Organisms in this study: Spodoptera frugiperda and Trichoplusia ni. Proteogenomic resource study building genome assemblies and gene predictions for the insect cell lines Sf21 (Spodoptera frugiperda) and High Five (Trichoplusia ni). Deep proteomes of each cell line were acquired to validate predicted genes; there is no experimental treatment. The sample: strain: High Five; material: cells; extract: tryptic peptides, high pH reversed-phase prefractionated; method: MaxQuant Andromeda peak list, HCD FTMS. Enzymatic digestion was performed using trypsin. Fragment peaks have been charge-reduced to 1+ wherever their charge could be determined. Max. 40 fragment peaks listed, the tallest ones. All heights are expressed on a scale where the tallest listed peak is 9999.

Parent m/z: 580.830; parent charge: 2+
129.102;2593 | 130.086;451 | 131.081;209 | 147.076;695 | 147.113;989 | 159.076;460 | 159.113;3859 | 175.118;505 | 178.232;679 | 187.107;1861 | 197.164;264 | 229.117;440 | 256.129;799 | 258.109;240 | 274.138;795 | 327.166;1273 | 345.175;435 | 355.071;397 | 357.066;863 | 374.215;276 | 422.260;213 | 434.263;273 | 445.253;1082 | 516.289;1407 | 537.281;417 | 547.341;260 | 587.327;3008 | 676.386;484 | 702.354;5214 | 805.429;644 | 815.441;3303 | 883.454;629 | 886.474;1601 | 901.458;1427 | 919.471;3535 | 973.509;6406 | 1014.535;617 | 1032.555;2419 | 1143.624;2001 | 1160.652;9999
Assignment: KLNEELSSIK
Reliability: 99%
Modifications: none; Calculated mass: 1159.6449 Da; Cleavages seen: 8 of 9; Taxon: Trichoplusia ni; Measured neutral mass: 1159.645 Da; Order taken from the database: none
Assignments:
| m/z | ion |
|---|---|
| 147.113 | y1 |
| 434.263 | y4 |
| 547.341 | y5 |
| 676.386 | y6 |
| 805.429 | y7 |
| 919.471 | y8 |
| 1032.555 | y9 |
| 901.458 | b8 |
| 1014.535 | b9 |
| 129.102 | y1-H2O |
| 130.086 | y1-NH3 |
| 883.454 | b8-H2O |
| 1160.652 | p |